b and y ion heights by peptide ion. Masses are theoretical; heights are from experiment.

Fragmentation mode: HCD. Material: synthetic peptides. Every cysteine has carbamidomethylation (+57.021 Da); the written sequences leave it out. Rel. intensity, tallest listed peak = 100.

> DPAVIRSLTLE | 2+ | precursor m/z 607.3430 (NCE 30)
148.060	37% (y1)
213.087	38% (b2)
261.145	41% (y2)
284.124	91% (b3)
362.192	6% (y3)
383.193	24% (b4)
477.274	22% (b9++)
496.277	7% (b5)
533.816	6% (b10++)
549.830	9% (y10++)
652.378	5% (b6)
718.409	22% (y6)
831.493	100% (y7)
852.494	25% (b8)
930.562	45% (y8)
953.541	48% (b9)
1001.599	37% (y9)
1066.625	15% (b10)

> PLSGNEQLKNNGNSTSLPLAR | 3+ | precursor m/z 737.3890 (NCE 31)
175.119	21% (y1)
211.144	54% (b2)
228.650	5% (y4++)
246.156	7% (y2)
298.176	20% (b3)
355.198	4% (b4)
359.240	4% (y3)
456.293	100% (y4)
469.241	5% (b5)
541.285	3% (b10++)
569.377	18% (y5)
598.283	12% (b6)
656.409	50% (y6)
683.839	4% (b13++)
686.371	24% (y13++)
726.342	17% (b7)
727.355	7% (b14++)
742.913	10% (y14++)
757.457	42% (y7)
806.942	6% (y15++)
839.426	12% (b8)
844.489	52% (y8)
928.485	7% (y17++)
956.995	14% (y18++)
958.532	21% (y9)
967.521	5% (b9)
983.005	8% (b19++)
1000.511	75% (y19++)
1015.553	33% (y10)
1057.053	16% (y20++)
1129.596	30% (y11)
1243.639	47% (y12)
1371.734	18% (y13)
1484.818	6% (y14)

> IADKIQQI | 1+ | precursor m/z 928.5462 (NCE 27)
260.160	10% (y2)
300.155	11% (b3)
388.219	9% (y3)
428.250	56% (b4)
541.334	100% (b5)
629.398	14% (y5)
669.393	82% (b6)
744.425	20% (y6)
797.452	65% (b7)
815.462	17% (y7)

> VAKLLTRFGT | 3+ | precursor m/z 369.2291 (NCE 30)
120.066	14% (y1)
171.113	7% (b2)
177.087	2% (y2)
299.208	2% (b3)
324.155	1% (y3)
391.766	2% (b7++)
412.292	8% (b4)
468.287	13% (y8++)
480.257	14% (y4)
503.806	14% (y9++)
581.304	62% (y5)
694.388	62% (y6)
807.472	100% (y7)

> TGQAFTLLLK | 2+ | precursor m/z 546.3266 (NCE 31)
147.113	22% (y1)
159.076	35% (b2)
260.197	23% (y2)
287.135	41% (b3)
358.172	14% (b4)
367.744	5% (y6++)
373.281	20% (y3)
467.292	3% (y8++)
486.365	16% (y4)
505.241	2% (b5)
587.413	35% (y5)
719.372	1% (b7)
734.481	66% (y6)
805.518	100% (y7)
832.456	1% (b8)
933.577	15% (y8)
990.598	15% (y9)

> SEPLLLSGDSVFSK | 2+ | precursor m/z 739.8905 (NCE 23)
217.082	5% (b2)
234.145	2% (y2)
314.135	2% (b3)
381.213	3% (y3)
427.219	4% (b4)
540.303	11% (b5)
567.314	1% (y5)
631.853	100% (y12++)
653.387	7% (b6)
682.341	1% (y6)
739.362	11% (y7)
826.394	18% (y8)
939.478	17% (y9)
1052.562	8% (y10)
1165.646	1% (y11)
1262.699	6% (y12)

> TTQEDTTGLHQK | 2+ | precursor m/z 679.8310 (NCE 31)
147.113	14% (y1)
203.103	22% (b2)
275.171	21% (y2)
412.230	52% (y3)
578.783	53% (y10++)
582.336	56% (y5)
629.307	26% (y11++)
683.383	63% (y6)
784.431	52% (y7)
899.458	93% (y8)
1028.501	100% (y9)
1156.559	54% (y10)

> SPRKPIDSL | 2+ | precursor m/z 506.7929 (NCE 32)
132.102	21% (y1)
185.092	4% (b2)
219.134	44% (y2)
283.674	6% (b5++)
334.161	7% (y3)
340.216	30% (b6++)
341.193	20% (b3)
397.730	100% (b7++)
441.246	55% (b8++)
463.277	13% (y8++)
469.288	44% (b4)
544.298	13% (y5)
566.341	5% (b5)
672.393	6% (y6)
679.425	62% (b6)
794.452	55% (b7)
828.494	5% (y7)
881.484	7% (b8)
925.547	2% (y8)

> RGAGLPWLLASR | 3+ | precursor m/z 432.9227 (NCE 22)
175.119	2% (y1)
223.640	8% (y4++)
262.151	7% (y2)
276.666	17% (b6++)
280.182	8% (y5++)
333.188	42% (y3)
342.188	5% (b4)
369.706	13% (b7++)
421.748	33% (y7++)
426.248	14% (b8++)
446.272	100% (y4)
455.272	83% (b5)
482.790	3% (b9++)
552.325	5% (b6)
559.356	51% (y5)
738.405	60% (b7)
745.436	14% (y6)
842.488	3% (y7)
851.489	18% (b8)

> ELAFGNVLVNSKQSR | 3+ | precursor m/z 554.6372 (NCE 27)
243.134	10% (b2)
314.171	4% (b3)
360.193	3% (y6++)
390.210	4% (y3)
409.728	4% (y7++)
466.270	13% (y8++)
515.804	9% (y9++)
518.305	1% (y4)
572.825	13% (y10++)
601.336	100% (y11++)
605.337	3% (y5)
674.870	48% (y12++)
710.389	59% (y13++)
719.379	10% (y6)
818.448	10% (y7)
931.532	9% (y8)
1030.600	1% (y9)

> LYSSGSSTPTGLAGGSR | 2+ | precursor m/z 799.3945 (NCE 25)
175.119	2% (y1)
262.151	1% (y2)
277.155	24% (b2)
319.172	3% (y3)
364.187	10% (b3)
376.194	13% (y4)
408.222	1% (y9++)
447.231	18% (y5)
451.219	2% (b4)
508.240	3% (b5)
560.315	3% (y6)
574.289	2% (y13++)
595.272	5% (b6)
617.337	7% (y7)
617.805	4% (y14++)
661.321	21% (y15++)
682.304	2% (b7)
718.384	3% (y8)
742.852	7% (y16++)
783.352	8% (b8)
815.437	100% (y9)
916.485	22% (y10)
1003.517	22% (y11)
1090.549	13% (y12)
1147.570	18% (y13)
1151.558	2% (b12)
1222.595	2% (b13)
1234.602	13% (y14)
1321.634	26% (y15)

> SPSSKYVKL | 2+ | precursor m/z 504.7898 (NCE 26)
132.102	11% (y1)
185.092	43% (b2)
260.197	45% (y2)
272.124	7% (b3)
359.156	5% (b4)
359.265	6% (y3)
412.747	35% (y7++)
439.243	100% (b8++)
461.274	96% (y8++)
522.329	12% (y4)
650.314	18% (b6)
650.424	8% (y5)
737.456	22% (y6)
749.383	84% (b7)
824.488	60% (y7)
877.478	7% (b8)
921.540	3% (y8)

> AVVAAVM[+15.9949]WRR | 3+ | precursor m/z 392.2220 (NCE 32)
171.113	100% (b2)
175.119	44% (y1)
270.181	7% (b3)
341.218	4% (b4)
382.205	7% (y5++)
417.724	26% (y6++)
453.242	78% (y7++)
502.777	81% (y8++)
517.299	7% (y3)

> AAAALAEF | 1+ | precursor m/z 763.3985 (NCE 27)
214.119	8% (b3)
285.156	48% (b4)
295.129	7% (y2)
366.166	5% (y3)
398.240	93% (b5)
469.277	100% (b6)
479.250	17% (y4)
550.287	10% (y5)
598.320	81% (b7)
621.324	6% (y6)